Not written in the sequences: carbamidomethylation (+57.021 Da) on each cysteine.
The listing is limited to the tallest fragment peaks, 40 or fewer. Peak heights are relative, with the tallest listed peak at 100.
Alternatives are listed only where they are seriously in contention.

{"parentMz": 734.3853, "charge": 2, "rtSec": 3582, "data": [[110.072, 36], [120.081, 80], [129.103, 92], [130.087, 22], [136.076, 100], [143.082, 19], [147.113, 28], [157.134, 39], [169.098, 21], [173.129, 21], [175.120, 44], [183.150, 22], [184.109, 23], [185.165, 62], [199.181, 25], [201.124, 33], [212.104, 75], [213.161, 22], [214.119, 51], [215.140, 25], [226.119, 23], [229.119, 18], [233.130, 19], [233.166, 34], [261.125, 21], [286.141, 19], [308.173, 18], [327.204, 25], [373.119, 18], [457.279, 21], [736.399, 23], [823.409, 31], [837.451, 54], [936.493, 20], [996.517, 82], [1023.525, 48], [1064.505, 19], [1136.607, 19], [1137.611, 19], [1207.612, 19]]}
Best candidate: FLPNPYYVEGLR (high)
Formula: C71H102N16O18 | Monoisotopic mass: 1466.7558 Da | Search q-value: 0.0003 | Precursor neutral mass: 1466.756 Da
Fragment ions: y1 175.120; y6 736.399; y8 996.517; y10 1207.612; a2 233.166; internal-VEG 286.141; imm(F) 120.081; imm(Y) 136.076

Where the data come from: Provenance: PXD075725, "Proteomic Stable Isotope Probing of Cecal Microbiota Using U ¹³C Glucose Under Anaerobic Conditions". Recorded for this sample: organism: mouse cecal microbiota; treatment: 100% U-13C glucose labelling; medium: deoxygenated M9 medium with 0.3 g/L sodium thioglycolate; setting: anaerobic incubation. Cleaved with trypsin. Acquisition details: instrument Orbitrap Fusion Lumos, fragmentation HCD.